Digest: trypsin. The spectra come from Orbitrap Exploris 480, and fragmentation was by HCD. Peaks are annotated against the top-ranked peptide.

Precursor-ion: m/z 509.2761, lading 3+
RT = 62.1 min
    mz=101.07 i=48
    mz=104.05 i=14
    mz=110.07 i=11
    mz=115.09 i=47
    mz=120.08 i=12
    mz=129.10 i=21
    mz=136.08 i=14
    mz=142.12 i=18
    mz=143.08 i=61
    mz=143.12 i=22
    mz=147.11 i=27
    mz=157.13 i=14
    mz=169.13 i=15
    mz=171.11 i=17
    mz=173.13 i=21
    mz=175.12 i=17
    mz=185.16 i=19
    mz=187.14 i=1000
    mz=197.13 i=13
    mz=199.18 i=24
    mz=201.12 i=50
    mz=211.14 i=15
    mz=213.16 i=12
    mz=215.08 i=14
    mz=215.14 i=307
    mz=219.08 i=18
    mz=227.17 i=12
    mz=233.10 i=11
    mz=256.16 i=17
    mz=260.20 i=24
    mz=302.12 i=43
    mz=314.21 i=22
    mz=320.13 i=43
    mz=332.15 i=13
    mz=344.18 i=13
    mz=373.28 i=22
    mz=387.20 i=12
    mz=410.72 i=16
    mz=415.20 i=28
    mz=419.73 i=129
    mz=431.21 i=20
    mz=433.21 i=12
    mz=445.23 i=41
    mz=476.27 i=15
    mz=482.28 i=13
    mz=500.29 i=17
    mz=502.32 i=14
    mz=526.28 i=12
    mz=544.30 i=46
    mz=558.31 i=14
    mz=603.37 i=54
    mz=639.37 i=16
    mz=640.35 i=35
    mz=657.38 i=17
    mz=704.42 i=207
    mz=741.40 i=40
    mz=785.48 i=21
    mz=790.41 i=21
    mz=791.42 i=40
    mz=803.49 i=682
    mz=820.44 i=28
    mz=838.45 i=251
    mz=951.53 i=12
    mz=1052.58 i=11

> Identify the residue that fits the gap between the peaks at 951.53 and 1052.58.
Gap 101.05: threonine (T), residue mass 101.05.

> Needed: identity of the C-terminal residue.
That is arginine (R).

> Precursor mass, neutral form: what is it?
The calculation (m/z − 1.00728) × 3 returns 1524.806 Da.

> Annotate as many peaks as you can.
175.12	y1 +R
482.28	y4 +GIH
640.35	y6 +GT
741.40	y7 +T
838.45	y8 +P
419.73	y8^2
951.53	y9 +I
476.27	y9^2
1052.58	y10 +T
143.08	b2 +AA
256.16	b3 +L
820.44	y8-H2O
410.72	y8-H2O^2
115.09	a2
104.05	Imm-M
110.07	Imm-H

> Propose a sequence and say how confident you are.
AALSMTIPTGTGIHR
Confidence: 99%
Likely co-fragmented peptide: TIVTTELIK (2+, m/z 509.31): y1 147.11, b2 215.14, y2 260.20, b3 314.21, y3 373.28, y4 502.32, y5 603.37, y6 704.42, y7 803.49